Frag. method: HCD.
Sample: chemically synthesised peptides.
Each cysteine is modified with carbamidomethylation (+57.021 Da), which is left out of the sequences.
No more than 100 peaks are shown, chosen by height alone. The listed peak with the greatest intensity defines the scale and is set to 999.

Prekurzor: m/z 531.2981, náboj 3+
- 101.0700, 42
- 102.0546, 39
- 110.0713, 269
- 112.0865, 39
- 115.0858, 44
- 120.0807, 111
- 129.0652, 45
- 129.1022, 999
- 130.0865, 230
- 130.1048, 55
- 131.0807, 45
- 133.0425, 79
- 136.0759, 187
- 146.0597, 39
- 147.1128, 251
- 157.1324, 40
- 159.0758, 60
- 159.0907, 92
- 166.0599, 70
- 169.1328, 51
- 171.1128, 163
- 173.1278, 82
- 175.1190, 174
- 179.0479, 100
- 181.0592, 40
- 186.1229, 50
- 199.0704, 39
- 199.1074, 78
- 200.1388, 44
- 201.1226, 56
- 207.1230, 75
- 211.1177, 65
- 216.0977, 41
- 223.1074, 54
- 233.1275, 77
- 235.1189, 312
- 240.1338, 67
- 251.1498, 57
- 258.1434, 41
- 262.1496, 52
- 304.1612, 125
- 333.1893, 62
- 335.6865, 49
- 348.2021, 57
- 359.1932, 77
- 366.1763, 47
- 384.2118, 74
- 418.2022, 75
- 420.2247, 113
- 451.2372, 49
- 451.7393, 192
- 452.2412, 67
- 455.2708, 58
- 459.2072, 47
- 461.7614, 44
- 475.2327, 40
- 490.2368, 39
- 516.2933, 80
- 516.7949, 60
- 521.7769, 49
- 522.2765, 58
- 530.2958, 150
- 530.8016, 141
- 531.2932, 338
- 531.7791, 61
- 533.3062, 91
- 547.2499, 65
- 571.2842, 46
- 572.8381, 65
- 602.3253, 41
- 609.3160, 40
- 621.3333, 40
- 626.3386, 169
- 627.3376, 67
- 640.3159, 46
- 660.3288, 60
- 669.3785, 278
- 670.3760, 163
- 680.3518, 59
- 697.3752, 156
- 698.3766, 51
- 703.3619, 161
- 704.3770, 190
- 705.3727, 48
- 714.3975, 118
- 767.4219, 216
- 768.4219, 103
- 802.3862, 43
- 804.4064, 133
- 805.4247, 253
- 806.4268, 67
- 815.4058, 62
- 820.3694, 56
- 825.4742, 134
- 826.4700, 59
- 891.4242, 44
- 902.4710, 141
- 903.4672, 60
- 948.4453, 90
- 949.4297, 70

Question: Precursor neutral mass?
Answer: 1590.872 Da, the result of (m/z minus 1.00728) times 3.

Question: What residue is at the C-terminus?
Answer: K = lysine.

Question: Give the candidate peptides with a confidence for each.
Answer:
- ARVQGNAKPHISWK | 99%

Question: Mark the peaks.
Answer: Imm-Q (101.0700); Imm-H (110.0713); Imm-R-NH3 (112.0865); y1-H2O (129.1022); y1-NH3 (130.0865); y1-H2O iso1 (130.1048); y1 (147.1128); Imm-W (159.0907); b2-NH3 (211.1177); y2 (333.1893); y5++ (335.6865); int PHI (348.2021); y6++ (384.2118); y3 (420.2247); b4 (455.2708); b9++ (461.7614); b10-NH3++ (521.7769); b10-NH3++ iso1 (522.2765); y4 (533.3062); b6-NH3 (609.3160); b12-H2O++ (621.3333); b6 (626.3386); b6 iso1 (627.3376); a7 (669.3785); a7 iso1 (670.3760); b7-NH3 (680.3518); b7 (697.3752); b7 iso1 (698.3766); b13-H2O++ (714.3975); y6 (767.4219); y6 iso1 (768.4219); b8 (825.4742); b8 iso1 (826.4700)

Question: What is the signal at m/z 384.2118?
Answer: m/z 384.2118, ion y6++, the last 6 residues (PHISWK), charge 2+.

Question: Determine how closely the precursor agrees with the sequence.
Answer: Theoretical m/z 531.2987; mass error -1.1 ppm.

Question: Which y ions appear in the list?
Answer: y1, y2, y3, y4, y5 and y6.

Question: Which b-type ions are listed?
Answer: b4, b6, b7, b8 and b9.